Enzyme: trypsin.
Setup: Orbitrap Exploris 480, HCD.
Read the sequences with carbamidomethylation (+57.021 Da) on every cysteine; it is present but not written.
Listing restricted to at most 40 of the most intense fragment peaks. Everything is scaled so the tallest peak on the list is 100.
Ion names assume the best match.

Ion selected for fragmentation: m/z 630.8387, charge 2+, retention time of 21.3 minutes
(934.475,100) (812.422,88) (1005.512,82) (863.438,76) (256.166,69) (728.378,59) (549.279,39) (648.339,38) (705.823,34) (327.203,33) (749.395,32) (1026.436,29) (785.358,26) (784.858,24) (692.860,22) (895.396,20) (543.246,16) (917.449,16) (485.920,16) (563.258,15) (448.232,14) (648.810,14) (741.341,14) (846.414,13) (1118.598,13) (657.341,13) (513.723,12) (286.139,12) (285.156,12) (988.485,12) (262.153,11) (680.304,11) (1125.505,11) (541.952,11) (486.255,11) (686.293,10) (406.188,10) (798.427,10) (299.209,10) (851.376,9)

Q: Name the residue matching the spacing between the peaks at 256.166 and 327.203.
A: For a gap of 71.037, the match is alanine (A), with residue mass 71.037.

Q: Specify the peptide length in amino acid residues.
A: The peptide is 12 residues long.

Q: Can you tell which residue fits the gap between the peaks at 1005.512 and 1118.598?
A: Taking the difference yields 113.086, in agreement with leucine or isoleucine (L/I), residue mass 113.084.

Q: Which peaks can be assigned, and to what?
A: 262.153: y2, 448.232: y3, 549.279: y4, 749.395: y6, 863.438: y7, 934.475: y8, 1005.512: y9, 1118.598: y10, 256.166: b3, 327.203: b4, 846.414: y7-NH3, 917.449: y8-NH3, 988.485: y9-NH3, 299.209: a4

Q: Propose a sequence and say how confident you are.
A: AALAANTVTWSR
P(correct): 0.99
Another precursor seems to contribute: LAGGCSASFVSANGLVMTNHHCAR, 4+, precursor 630.05. Ions: 406.188: y3, 543.246: y4, 680.304: y5, 851.376: b9, 895.396: y7, 1026.436: y8, 1125.505: y9